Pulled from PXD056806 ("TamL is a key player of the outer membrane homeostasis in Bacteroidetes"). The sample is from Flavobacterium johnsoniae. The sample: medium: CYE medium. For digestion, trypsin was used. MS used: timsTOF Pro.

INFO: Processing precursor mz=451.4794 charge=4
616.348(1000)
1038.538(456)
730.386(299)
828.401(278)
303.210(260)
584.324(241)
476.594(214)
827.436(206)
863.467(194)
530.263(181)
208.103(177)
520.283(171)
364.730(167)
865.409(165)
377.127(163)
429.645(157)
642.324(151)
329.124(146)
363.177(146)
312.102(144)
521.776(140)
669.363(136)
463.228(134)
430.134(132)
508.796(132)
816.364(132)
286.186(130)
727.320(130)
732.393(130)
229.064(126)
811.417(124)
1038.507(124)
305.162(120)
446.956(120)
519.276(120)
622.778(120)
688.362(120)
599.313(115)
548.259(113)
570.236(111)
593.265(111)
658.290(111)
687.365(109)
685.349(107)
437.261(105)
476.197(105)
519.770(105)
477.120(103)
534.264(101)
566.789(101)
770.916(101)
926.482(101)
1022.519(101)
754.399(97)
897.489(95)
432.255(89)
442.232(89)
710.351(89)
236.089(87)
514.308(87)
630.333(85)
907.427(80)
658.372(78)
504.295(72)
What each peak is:
- y5+, 616.348
- y9+, 1038.538
- y6+, 730.386
- y2+, 303.210
- y7+, 827.436
- b3+, 377.127
- y2-NH3+, 286.186
- y5-NH3+, 599.313
- y9++, 519.770
- y13++, 770.916
- y3+, 432.255
- internal PSEK, 442.232
Proposed sequence: MMNFIKPNPNPSEKR (near certain, 99%)
Modifications: none